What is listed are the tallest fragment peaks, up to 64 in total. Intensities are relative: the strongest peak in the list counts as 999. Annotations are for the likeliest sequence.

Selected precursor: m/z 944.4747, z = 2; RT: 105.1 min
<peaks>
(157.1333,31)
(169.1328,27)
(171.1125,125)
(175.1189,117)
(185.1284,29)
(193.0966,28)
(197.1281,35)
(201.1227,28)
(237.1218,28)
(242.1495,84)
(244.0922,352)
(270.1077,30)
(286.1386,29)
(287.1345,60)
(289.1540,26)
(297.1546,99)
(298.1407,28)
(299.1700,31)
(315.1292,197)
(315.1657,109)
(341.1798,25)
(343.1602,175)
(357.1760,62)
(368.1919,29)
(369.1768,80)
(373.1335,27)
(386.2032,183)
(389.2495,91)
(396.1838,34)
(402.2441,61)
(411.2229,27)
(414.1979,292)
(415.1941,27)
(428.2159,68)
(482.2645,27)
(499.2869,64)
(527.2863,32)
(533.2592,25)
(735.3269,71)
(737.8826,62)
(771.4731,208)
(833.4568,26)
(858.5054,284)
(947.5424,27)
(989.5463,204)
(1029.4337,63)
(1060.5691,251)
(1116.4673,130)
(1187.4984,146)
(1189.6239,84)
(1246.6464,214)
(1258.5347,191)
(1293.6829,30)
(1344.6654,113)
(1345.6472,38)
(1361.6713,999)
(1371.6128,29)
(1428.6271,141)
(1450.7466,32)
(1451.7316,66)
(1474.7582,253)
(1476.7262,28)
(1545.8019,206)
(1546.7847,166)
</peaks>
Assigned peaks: 175.1189 -> y1 +R; 389.2495 -> y3 +LT; 771.4731 -> y7; 858.5054 -> y8 +S; 989.5463 -> y9 +M; 1189.6239 -> y11 +EA; 1246.6464 -> y12 +G; 1361.6713 -> y13 +N(+0.98); 1474.7582 -> y14 +I; 737.8826 -> y14²⁺; 1545.8019 -> y15 +A; 244.0922 -> b3 +GDA; 343.1602 -> b4 +V; 414.1979 -> b5 +A; 527.2863 -> b6 +I; 396.1838 -> b5-H2O; 315.1657 -> a4; 386.2032 -> a5; 499.2869 -> a6; 157.1333 -> int. AI-CO; 171.1125 -> int. AV; 185.1284 -> int. AI; 242.1495 -> int. AVA; 286.1386 -> int. DAV; 357.1760 -> int. DAVA; 373.1335 -> int. N(+0.98)GEA
Leading candidate: GDAVAIN(+0.98)GEAMSPATILTR
Certainty: 99%
Modifications: deamidation on N7
Monoisotopic mass: 1886.9408 Da
Intensity explained: 63%
Protein: Argininosuccinate synthase (argG, Q5LWG3)
Protein positions: 231-249
Measured neutral mass: 1886.935 Da

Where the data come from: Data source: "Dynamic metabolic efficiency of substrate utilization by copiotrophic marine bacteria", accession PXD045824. Species in the dataset: Alteromonas macleodii and Ruegeria pomeroyi DSS-3. Conditions of this sample: strain: DSS-3; material: cells; medium: acetate. The digesting enzyme was trypsin. Mass spectrometer: Orbitrap Fusion.